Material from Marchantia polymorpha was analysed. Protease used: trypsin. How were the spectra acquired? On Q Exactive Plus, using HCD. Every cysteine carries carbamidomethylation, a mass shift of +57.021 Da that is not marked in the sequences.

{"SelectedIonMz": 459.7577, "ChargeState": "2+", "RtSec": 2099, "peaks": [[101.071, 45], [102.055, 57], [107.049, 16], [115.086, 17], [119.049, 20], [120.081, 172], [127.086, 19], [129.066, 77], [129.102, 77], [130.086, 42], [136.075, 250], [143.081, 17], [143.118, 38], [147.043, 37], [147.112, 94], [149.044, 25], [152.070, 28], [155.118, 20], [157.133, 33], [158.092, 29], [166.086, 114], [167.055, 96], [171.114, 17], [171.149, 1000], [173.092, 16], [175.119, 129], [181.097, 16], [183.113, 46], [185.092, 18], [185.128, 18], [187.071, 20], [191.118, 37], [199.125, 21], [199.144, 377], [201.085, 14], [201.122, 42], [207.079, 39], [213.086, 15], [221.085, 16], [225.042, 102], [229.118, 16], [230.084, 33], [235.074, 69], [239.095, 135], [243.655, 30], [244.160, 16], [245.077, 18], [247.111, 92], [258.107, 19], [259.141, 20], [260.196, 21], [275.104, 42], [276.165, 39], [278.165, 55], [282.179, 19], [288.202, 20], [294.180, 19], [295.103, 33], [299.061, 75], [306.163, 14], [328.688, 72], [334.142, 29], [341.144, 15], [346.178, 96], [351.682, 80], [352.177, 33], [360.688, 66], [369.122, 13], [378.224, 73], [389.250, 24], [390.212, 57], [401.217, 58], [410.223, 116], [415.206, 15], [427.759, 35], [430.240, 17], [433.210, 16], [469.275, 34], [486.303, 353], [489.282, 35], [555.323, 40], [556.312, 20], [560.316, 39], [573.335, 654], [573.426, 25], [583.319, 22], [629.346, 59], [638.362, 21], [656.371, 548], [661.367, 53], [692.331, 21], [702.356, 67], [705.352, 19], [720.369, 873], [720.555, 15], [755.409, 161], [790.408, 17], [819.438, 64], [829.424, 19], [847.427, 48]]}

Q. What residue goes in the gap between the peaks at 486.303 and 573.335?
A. The spacing of 87.032 matches serine (S), whose residue mass is 87.032.

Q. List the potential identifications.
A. VVM(ox)SPLTR (prob. 99%)

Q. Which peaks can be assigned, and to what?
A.
- 171.15: a2
- 720.37: y6
- 573.34: y5
- 656.37: y6-CH4SO
- 199.14: b2
- 486.30: y4
- 175.12: y1
- 410.22: y7^2
- 346.18: b3
- 247.11: int VM(ox)
- 351.68: y6-H2O^2
- 378.22: y7-CH4SO^2
- 328.69: y6-CH4SO^2
- 235.07: int M(ox)S
- 702.36: y6-H2O
- 360.69: y6^2
- 819.44: y7
- 401.22: y7-H2O^2
- 278.17: y5-H2O^2
- 555.32: y5-H2O
- 207.08: int M(ox)S-CO
- 276.17: y2
- 427.76: parent-CH4SO^2
- 469.28: y4-NH3
- 352.18: y6-NH3^2
- 243.66: y4^2
- 158.09: y1-NH3
- 334.14: int VM(ox)S
- 389.25: y3
- 259.14: y2-NH3
- 556.31: y5-NH3
- 282.18: b3-CH4SO
- 185.09: int SP
- 433.21: b4

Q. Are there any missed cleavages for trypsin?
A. No missed sites.

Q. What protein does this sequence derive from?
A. NADH:flavin oxidoreductase/NADH oxidase N-terminal domain-containing protein (Mp_5g09670, A0AAF6BGP0), residues 21 to 28.